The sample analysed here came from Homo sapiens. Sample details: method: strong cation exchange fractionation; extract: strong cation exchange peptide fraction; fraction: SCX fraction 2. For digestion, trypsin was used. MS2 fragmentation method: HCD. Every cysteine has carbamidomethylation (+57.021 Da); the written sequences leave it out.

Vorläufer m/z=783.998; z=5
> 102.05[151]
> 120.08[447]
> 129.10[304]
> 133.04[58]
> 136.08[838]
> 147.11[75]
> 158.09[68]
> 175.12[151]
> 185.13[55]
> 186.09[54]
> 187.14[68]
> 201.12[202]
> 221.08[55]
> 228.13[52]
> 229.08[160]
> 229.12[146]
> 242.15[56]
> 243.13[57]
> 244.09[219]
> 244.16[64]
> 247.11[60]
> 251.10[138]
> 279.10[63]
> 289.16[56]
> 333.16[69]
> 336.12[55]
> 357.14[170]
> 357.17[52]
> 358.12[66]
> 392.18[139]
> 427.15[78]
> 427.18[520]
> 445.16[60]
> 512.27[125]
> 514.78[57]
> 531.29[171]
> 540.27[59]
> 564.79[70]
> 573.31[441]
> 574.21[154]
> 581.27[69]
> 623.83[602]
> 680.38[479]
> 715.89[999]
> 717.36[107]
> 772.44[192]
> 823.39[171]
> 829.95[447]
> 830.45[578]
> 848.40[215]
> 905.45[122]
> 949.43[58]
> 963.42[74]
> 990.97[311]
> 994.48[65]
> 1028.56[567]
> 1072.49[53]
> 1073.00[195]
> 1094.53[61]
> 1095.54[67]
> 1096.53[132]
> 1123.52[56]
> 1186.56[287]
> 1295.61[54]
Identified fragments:
175.12  y1+ +R
573.31  y11++
623.83  y12++ +T
680.38  y13++ +I
715.89  y14++ +A
772.44  y15++ +I
829.95  y16++ +D
949.43  b9+
848.40  b15++
990.97  b18++ +IGD
1072.49  b19++ +Y
1186.56  b21++ +LD
158.09  y1-NH3+
564.79  y11-NH3++
185.13  internal IA
201.12  internal LD-CO
229.12  internal LD
242.15  internal LQ
251.10  internal DY-CO
279.10  internal DY
336.12  internal GDY
392.18  internal DYL
120.08  F immonium
136.08  Y immonium
830.45  y16++ M+1
1073.00  b19++ M+1
Best candidate: KGTDDSMTLQSQKFQIGDYLDIAITPPNRAPPPSGR with an M+1 precursor
Posterior probability: 90%
Mods: none; Bond coverage: 11 of 35; Protein's organism: Homo sapiens; Observed mass: 3914.954 Da (M+1 peak); Order not shown by the fragments: K1-L9, Q10-Q15, I16-D18, P26-G35